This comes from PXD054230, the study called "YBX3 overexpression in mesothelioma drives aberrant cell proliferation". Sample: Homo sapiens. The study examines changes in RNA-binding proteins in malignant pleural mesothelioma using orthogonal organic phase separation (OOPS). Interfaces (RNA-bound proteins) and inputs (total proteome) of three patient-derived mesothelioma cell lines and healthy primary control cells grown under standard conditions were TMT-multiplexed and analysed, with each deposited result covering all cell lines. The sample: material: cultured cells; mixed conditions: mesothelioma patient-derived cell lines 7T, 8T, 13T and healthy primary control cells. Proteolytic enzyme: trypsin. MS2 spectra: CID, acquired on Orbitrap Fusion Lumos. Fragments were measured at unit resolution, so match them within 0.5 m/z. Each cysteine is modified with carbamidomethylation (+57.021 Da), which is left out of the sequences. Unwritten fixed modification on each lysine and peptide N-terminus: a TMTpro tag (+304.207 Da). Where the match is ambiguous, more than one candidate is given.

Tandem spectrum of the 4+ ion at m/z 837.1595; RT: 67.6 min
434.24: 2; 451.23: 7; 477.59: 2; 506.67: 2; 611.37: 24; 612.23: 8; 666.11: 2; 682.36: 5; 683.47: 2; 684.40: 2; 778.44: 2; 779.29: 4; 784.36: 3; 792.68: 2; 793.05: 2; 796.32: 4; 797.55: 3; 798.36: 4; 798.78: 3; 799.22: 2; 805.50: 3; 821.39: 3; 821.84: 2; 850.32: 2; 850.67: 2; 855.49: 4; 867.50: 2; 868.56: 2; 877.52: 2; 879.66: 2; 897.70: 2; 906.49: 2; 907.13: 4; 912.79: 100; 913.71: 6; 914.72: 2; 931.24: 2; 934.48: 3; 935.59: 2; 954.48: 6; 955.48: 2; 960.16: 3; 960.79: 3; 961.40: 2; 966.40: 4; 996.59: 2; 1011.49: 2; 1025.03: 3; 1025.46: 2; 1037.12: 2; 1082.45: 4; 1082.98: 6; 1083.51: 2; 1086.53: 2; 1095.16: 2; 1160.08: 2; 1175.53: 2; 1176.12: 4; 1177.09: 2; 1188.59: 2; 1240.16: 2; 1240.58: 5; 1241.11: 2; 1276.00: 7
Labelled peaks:
451.23  y1 +K
611.37  y2 +C
682.36  y3 +A
796.32  y4 +N
996.59  y6 +EA
798.36  b5
855.49  b6 +G
954.48  b7 +V
1011.49  b8 +G
1025.03  b15^2+
1175.53  b17^2+ +DW
1240.16  b18^2+ +E
912.79  b21^3+ +ANA
778.44  y4-18
683.47  y3 isotope
955.48  b7 isotope
Assignment: GYDSAGVGFDGGNDKDWEANACK
Confidence: 99%
PTMs: only the fixed ones; Monoisotopic mass: 3344.6190 Da; Intensity explained: 57%; Bond coverage: 11 of 22; Measured neutral mass: 3344.609 Da; Residues the ladder does not order: G1-A5, F9-K15, D16-W17